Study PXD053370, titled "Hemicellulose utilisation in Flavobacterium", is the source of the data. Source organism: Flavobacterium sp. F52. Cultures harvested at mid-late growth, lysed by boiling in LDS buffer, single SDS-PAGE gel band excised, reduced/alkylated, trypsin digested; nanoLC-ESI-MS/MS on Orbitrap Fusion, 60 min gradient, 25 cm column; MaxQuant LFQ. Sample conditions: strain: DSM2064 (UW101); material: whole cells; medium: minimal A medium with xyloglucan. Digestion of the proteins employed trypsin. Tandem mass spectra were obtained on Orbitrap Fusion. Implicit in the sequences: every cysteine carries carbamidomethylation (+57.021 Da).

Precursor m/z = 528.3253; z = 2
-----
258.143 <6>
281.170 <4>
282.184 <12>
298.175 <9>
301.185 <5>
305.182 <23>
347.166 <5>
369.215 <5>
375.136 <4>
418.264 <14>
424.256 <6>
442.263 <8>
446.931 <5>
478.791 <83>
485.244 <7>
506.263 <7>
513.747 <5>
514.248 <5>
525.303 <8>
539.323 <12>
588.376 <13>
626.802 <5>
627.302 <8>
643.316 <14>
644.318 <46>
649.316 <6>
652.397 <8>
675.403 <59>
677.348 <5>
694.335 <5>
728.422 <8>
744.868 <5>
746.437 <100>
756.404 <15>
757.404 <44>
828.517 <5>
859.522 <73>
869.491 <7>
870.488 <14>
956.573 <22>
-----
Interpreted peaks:
int. SGL	258.14
y3	305.18
int. PLAS	369.22
y4	418.26
y10++	478.79
b6	525.30
y6	588.38
y7	675.40
y8-H2O	728.42
y8	746.44
y9	859.52
y10	956.57
Top hit: VPLASGLLTGK
Match confidence: 0.99
Error: -2.5 ppm
Share of listed intensity explained: 60%
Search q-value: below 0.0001
Stretches of unproven order: T9-K11
Probable second peptide in the scan: SPIIGTFYR, charge 2, m/z 527.29; its peaks: b3 298.18, y5 643.32, y6 756.40, y7 869.49